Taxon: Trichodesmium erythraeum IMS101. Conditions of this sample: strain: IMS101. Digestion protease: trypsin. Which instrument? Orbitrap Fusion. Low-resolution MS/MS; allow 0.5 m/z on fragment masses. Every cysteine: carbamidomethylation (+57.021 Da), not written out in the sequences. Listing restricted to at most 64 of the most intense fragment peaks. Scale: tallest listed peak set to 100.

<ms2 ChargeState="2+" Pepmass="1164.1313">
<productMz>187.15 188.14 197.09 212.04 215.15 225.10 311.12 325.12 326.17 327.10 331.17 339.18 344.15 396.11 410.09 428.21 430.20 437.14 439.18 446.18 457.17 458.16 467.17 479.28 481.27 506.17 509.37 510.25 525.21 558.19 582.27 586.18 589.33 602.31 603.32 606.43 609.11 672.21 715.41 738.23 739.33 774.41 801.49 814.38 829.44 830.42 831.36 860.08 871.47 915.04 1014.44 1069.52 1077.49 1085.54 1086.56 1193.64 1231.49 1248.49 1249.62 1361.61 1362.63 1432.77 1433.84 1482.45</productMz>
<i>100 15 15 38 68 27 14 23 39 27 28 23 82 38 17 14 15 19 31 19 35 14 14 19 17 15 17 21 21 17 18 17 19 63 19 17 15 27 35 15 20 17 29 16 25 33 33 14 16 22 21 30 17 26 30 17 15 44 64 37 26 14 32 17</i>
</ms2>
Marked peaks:
y3: 331.17
y4: 430.20
y6: 602.31
y7: 715.41
y8: 829.44
y10: 1085.54
y11: 1248.49
y12: 1361.61
y13: 1432.77
y15(2+): 830.42
b2: 215.15
b3: 344.15
b4: 457.17
b2-H2O: 197.09
b3-H2O: 326.17
b4-H2O: 439.18
a2: 187.15
b4+i: 458.16
y6+i: 603.32
y12+i: 1362.63
Best hit: TIELNPNLALYQQNLGDVLAK
ID confidence: very strong
Modified residues: none
Elemental formula: C104H171N27O33
Theoretical neutral mass: 2326.2533 Da
Explained intensity: 44%
Source protein: Glycosyl transferase, family 2 (Tery_1492, Q115P5)
Protein positions: 38-58
Precursor neutral mass: 2326.248 Da
Residues the ladder does not order: T1-I2, N5-P6, N7-L8, G16-D17, L19-K21